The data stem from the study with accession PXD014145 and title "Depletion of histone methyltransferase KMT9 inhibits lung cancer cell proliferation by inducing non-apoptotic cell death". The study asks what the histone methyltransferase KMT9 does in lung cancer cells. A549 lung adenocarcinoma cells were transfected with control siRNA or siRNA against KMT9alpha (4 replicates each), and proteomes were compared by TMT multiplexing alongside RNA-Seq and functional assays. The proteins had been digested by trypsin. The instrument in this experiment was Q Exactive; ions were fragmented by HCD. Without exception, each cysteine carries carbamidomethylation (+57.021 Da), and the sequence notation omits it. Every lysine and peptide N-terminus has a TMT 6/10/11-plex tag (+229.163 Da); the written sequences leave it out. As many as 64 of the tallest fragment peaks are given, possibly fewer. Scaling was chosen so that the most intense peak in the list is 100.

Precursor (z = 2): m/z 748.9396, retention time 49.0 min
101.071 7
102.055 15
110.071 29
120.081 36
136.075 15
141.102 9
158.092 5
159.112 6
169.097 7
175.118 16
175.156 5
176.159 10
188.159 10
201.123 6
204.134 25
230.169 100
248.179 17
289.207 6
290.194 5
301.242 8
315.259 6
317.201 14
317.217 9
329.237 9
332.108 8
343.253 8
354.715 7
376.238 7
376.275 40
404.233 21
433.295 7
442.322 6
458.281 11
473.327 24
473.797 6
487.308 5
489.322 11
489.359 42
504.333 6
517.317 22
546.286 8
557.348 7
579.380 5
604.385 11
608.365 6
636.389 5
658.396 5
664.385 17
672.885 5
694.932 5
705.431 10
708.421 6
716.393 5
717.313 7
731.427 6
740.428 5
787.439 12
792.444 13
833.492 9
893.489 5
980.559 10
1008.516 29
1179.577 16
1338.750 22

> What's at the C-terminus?
Lysine, K.

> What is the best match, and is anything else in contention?
SSLFQTDLK
Probability correct: 99%

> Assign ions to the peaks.
intact tag	230.169
y2	489.359
y1	376.275
imm(F)	120.081
b7	1008.516
b3	517.317
b2	404.233
b4	664.385
b1	317.201
b5	792.444
a3	489.322
y3	604.385
y6	980.559
y4	705.431
y5	833.492
imm(Q)	101.071
a2	376.238
a1	289.207
a4	636.389
b6	893.489
precursor-NH3^2	740.428

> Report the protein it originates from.
Kinase D-interacting substrate of 220 kDa (KIDINS220, Q9ULH0), residues 1500 to 1508.

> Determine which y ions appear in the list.
y1, y2, y3, y4, y5 and y6.

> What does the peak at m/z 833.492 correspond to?
Peak at m/z 833.492, assigned y5: the last 5 residues (QTDLK), charge 1+.